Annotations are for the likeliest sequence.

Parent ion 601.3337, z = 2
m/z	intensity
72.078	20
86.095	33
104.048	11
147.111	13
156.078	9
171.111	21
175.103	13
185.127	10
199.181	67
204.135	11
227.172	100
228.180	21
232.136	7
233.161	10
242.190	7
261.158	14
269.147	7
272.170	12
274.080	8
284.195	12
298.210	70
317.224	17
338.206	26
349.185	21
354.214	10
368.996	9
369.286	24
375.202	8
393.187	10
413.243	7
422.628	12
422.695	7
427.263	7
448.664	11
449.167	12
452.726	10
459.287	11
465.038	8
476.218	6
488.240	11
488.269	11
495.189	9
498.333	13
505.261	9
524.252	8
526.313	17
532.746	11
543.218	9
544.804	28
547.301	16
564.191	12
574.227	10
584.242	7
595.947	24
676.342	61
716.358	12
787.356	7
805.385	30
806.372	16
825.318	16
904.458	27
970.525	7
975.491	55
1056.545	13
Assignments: y(1) +K = 147.111; y(2) +G = 204.135; y(3) +L = 317.224; y(5) +AA = 459.287; y(7) +NC = 676.342; y(8) +E = 805.385; y(9) +V = 904.458; y(9)++ = 452.726; y(10) +A = 975.491; y(10)++ = 488.240; b(2) +LL = 227.172; b(3) +A = 298.210; b(5) +VE = 526.313; y(8)-H2O = 787.356; a(2) = 199.181; internal-AV = 171.111; internal-LA = 185.127; internal-LAV = 284.195; imm(V) = 72.078; imm(L/I) = 86.095
Interpretation: LLAVENCAALGK (prob. 99%)
Theoretical neutral mass: 1200.6536 Da; Share of listed intensity explained: 53%; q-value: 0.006; Protein match: Serine/threonine-protein phosphatase 2A 65 kDa regulatory subunit A beta isoform (L484_007859, W9S8G9); Observed mass: 1200.653 Da; Order not shown by the fragments: N6-C7

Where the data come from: Sample from Morus alba. Lyophilized cells washed, phenol protein extraction, methanol/ammonium acetate precipitation, trypsin digestion, C18 cleanup; Agilent 1290 UHPLC with AdvanceBio Peptide mapping column, 3-40% ACN gradient, 6550 iFunnel Q-TOF, Auto MS/MS top 20, label-free. Recorded for this sample: material: suspension culture cells; extract: total protein, phenol extraction, tryptic digest; treatment: control (unelicited); time: 72 h. The proteins underwent trypsin digestion. Data were collected with CID fragmentation on 6550 iFunnel Q-TOF LC/MS.